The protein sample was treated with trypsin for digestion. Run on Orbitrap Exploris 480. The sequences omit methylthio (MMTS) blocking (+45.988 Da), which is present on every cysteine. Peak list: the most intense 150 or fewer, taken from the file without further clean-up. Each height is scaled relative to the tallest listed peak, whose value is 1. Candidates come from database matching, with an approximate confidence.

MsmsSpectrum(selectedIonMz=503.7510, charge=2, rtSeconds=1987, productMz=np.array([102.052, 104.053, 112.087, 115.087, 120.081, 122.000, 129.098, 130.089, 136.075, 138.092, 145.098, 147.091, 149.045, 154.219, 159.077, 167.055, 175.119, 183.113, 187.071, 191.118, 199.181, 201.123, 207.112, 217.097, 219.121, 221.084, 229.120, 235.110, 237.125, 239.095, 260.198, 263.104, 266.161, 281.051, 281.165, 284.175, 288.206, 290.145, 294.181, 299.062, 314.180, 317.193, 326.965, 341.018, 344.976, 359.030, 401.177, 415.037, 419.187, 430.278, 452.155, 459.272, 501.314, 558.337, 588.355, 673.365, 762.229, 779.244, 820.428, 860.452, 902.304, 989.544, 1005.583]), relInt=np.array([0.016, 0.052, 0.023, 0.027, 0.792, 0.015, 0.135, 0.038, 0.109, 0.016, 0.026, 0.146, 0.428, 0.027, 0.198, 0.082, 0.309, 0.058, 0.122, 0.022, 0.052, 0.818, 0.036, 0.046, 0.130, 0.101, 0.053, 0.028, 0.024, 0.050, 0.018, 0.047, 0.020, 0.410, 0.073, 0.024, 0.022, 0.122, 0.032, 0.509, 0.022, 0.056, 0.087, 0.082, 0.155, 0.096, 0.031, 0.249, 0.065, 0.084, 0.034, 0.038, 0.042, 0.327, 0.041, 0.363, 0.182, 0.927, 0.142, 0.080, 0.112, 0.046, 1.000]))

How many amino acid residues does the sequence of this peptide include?
Number of residues: 10.

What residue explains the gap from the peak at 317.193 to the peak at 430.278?
The residue matching the gap of 113.085 is leucine or isoleucine (L/I), residue mass 113.084.

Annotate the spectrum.
| m/z | ion |
|---|---|
| 112.087 | Imm-R-NH3 |
| 120.081 | Imm-F |
| 159.077 | a2 |
| 175.119 | y1 |
| 187.071 | b2 |
| 317.193 | y3 |
| 430.278 | y4 |
| 501.314 | y5 |
| 558.337 | y6 |
| 673.365 | y7 |
| 820.428 | y8 |

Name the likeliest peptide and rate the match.
DAFDGAIAAR
Certainty: 0.99

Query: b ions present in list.
b2.

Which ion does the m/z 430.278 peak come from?
m/z 430.278 = y4; the last 4 residues (IAAR), charge 1+.